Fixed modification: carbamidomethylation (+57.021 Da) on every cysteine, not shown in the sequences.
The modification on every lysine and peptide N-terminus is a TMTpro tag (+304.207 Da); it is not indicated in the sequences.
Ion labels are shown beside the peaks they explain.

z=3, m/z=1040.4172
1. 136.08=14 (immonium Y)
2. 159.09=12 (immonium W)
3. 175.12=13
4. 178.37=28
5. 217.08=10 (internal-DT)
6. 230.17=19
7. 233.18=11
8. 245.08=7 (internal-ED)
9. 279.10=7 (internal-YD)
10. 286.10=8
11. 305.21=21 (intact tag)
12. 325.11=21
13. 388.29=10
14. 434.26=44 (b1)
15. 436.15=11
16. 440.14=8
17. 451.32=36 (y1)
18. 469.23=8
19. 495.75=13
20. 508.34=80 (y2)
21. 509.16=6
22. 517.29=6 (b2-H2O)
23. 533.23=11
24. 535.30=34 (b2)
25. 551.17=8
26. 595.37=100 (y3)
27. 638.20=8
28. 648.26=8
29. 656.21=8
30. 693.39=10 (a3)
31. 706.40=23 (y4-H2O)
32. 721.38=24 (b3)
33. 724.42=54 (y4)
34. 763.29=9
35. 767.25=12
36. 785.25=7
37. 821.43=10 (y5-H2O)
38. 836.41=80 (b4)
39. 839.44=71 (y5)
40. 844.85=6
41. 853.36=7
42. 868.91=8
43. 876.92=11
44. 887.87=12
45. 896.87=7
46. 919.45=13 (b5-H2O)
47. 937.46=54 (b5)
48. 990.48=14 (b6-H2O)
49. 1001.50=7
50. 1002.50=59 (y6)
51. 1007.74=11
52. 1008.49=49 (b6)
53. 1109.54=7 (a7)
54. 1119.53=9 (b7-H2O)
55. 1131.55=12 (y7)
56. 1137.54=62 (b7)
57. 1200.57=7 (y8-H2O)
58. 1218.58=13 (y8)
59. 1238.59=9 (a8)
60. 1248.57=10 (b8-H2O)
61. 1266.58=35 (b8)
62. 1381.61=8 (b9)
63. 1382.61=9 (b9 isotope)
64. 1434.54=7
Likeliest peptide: ETWDTAEEDS[Phospho]GT[Phospho]DSEYDESGK (0.70); ETWDTAEEDS[Phospho]GTDS[Phospho]EYDESGK (0.15); ETWDTAEEDSGT[Phospho]DS[Phospho]EYDESGK (0.10)
Too few site-determining ions to place the modification firmly.
Protein: Ubiquitin carboxyl-terminal hydrolase 47 (Usp47, Q8BY87) | Species: Mus musculus | Observed mass: 3118.230 Da

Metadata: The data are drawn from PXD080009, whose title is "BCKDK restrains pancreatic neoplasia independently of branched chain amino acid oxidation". Biological source: Mus musculus. Conditions of this sample: material: pancreas tissue; extract: phosphopeptide enrichment (Fe-NTA). The protein sample was treated with trypsin for digestion. Tandem mass spectra were obtained on Orbitrap Fusion Lumos by means of HCD fragmentation.